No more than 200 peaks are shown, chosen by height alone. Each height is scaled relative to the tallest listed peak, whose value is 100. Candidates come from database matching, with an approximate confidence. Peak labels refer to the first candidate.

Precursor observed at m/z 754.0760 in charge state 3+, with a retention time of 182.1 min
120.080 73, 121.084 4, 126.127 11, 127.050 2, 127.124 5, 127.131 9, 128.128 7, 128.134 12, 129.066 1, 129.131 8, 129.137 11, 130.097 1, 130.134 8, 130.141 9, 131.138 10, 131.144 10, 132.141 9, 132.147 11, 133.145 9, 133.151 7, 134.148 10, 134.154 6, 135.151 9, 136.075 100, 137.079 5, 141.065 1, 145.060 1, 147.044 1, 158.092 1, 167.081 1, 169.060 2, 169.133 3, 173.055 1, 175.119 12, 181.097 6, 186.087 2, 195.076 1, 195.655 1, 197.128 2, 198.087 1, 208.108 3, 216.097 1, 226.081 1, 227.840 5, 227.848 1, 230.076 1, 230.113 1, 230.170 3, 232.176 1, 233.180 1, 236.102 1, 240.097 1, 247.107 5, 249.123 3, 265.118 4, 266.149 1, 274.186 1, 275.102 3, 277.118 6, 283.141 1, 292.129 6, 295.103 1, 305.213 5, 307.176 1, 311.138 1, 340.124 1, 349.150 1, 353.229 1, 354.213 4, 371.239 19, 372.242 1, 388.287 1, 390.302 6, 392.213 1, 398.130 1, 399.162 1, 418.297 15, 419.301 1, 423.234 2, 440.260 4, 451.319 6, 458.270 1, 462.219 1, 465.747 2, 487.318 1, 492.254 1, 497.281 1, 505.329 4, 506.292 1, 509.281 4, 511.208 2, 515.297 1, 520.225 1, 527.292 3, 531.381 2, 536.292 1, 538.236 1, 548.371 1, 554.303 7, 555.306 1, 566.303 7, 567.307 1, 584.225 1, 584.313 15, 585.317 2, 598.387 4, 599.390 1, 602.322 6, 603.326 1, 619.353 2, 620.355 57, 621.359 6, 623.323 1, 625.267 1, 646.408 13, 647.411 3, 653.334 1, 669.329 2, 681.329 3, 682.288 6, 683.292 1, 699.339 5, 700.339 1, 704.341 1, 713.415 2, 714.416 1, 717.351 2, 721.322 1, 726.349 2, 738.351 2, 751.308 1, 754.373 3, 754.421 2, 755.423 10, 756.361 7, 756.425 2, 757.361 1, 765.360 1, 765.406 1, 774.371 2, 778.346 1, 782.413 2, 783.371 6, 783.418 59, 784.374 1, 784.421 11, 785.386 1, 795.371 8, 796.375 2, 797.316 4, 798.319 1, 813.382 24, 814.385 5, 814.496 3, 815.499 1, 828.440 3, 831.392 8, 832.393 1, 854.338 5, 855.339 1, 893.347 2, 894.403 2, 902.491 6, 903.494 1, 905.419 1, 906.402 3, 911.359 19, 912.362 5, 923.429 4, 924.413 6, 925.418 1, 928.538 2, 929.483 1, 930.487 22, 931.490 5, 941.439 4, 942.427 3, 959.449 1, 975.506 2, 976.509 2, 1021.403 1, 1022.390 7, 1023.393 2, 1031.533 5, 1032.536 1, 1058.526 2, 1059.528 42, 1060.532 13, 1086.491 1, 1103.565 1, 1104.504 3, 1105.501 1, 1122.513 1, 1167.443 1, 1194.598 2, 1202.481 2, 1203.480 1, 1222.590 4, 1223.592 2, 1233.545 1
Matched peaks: {"120.080": "imm(F)", "121.084": "imm(F) iso1", "126.127": "reporter ion", "127.124": "reporter ion", "127.131": "reporter ion", "128.128": "reporter ion", "128.134": "reporter ion", "129.131": "reporter ion", "129.137": "reporter ion", "130.134": "reporter ion", "130.141": "reporter ion", "131.138": "reporter ion", "131.144": "reporter ion", "132.141": "reporter ion", "132.147": "reporter ion", "133.145": "reporter ion", "133.151": "reporter ion", "134.148": "reporter ion", "134.154": "reporter ion", "135.151": "reporter ion", "305.213": "intact tag", "390.302": "a1", "418.297": "b1", "419.301": "b1 iso1", "451.319": "y1", "531.381": "b2", "598.387": "y2", "599.390": "y2 iso1", "646.408": "b3", "647.411": "b3 iso1", "713.415": "y3", "714.416": "y3 iso1", "814.496": "b5", "815.499": "b5 iso1", "828.440": "y4", "928.538": "b6", "975.506": "y5", "976.509": "y5 iso1", "1103.565": "y6"}
Likeliest peptide: [TMTpro]-LLDPANTQQFDDFK[TMTpro] (prob. 99%)
Elemental formula: C90[13C]14H160N20[15N]4O31; Precursor mass error: +1.3 ppm; Intensity explained: 29%; Cleavages seen: 11 of 13; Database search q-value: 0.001; Precursor neutral mass: 2259.206 Da; Residues the ladder does not order: P4-A5, T7-Q8

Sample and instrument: The specimen is from Homo sapiens. Sample conditions: method: TMTpro 18-plex, Orbitrap HCD MS2. Proteins were digested with trypsin. MS2 fragmentation method: HCD.